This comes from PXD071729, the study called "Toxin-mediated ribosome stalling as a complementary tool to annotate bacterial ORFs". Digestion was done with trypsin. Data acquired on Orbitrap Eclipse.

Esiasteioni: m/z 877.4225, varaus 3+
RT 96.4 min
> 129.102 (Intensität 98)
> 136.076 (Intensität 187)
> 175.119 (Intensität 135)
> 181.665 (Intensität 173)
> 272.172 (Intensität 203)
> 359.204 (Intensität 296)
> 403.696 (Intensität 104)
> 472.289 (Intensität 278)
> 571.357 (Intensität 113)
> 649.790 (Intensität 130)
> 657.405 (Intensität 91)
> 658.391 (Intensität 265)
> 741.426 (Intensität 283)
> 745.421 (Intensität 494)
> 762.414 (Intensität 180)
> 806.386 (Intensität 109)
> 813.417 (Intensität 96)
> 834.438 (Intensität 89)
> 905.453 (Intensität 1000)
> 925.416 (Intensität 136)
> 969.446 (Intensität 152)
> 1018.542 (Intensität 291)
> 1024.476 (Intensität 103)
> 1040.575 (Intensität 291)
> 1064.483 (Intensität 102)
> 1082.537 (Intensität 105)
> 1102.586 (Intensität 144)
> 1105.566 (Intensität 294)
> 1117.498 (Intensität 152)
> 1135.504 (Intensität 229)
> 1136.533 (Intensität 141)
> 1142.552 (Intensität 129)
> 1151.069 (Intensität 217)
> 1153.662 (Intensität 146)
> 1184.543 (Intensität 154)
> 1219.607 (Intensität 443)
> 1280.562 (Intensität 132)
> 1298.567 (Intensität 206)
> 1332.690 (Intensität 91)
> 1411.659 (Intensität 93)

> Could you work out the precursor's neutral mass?
2629.246 Da, where the mass equals 3 times (m/z − 1.00728).

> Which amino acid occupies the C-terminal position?
R = arginine.

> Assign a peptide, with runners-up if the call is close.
{"EAEPGSDHQLAYINSLC(+57.02)SSVLSPR": "99%"}

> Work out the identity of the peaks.
Imm-Y at 136.076 | y1 at 175.119 | y2 at 272.172 | y3 at 359.204 | y4 at 472.289 | y5 at 571.357 | b12^2 at 649.790 | y6 at 658.391 | y7 at 745.421 | y8 at 905.453 | y9 at 1018.542 | y10 at 1105.566 | b11-H2O at 1117.498 | b11 at 1135.504 | b21^2 at 1136.533 | y21-NH3^2 at 1142.552 | y21^2 at 1151.069 | y11 at 1219.607 | b12-H2O at 1280.562 | b12 at 1298.567 | y12 at 1332.690 | b13 at 1411.659

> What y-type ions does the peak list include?
y1, y2, y3, y4, y5, y6, y7, y8, y9, y10, y11, y12 and y21.

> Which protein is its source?
Aminopeptidase N (pepN, L7N655), residues 643 to 666.

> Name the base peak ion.
Peak m/z 905.453 -> y8: the last 8 residues (CSSVLSPR), charge 1+.